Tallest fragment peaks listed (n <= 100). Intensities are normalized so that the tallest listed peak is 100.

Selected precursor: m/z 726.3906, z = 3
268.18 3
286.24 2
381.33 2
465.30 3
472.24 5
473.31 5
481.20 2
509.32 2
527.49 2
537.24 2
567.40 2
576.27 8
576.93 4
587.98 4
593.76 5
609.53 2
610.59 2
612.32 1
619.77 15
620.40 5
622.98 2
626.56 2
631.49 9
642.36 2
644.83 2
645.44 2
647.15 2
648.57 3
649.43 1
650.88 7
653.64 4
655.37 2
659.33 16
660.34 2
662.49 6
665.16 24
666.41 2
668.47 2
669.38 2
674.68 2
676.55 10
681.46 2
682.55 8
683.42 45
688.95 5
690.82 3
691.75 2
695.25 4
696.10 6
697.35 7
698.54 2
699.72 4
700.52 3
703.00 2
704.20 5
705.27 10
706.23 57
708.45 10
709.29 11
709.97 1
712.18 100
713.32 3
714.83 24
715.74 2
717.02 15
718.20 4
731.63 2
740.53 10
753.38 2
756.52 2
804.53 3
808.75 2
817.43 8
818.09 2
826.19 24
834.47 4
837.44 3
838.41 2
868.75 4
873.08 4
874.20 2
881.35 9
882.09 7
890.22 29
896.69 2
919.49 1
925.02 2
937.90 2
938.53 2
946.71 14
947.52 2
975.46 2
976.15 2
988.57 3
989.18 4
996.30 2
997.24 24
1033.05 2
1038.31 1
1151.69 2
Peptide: LATLQK[Carbamyl]QLSPTAEERYGTK
Match confidence: 85%
PTMs: carbamylation on K6 | Monoisotopic mass: 2176.1488 Da | Error: +0.5 ppm | Cleavages seen: 9 of 18 | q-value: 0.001 | Protein: Dihydrolipoyllysine-residue acetyltransferase component of acetoin cleaving system (acoC, O31550) | Residues: 208-226 | Measured neutral mass: 2176.150 Da | Order not shown by the fragments: L1-A2, P10-A12, E13-K19
Annotated peaks:
1151.69: y10+
576.27: y10++
619.77: y11++ +S
676.55: y12++ +L
740.53: y13++ +Q
826.19: y14++ +K[Carbamyl]
890.22: y15++ +Q
946.71: y16++ +L
631.49: y16+++
997.24: y17++ +T
665.16: y17+++
648.57: b12++
268.18: b3-H2O+
881.35: y15-H2O++ or y15-NH3++

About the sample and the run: Organism: Bacillus subtilis subsp. subtilis str. 168. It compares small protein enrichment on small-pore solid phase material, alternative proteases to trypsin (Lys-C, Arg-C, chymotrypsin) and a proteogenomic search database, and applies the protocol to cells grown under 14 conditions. Sample conditions: strain: 168 trp+; material: cells; extract: Lys-C digest; method: LTQ Orbitrap Elite, CID. The digest was prepared with trypsin. Precursors were fragmented using CID. Low-resolution MS/MS; allow 0.5 m/z on fragment masses.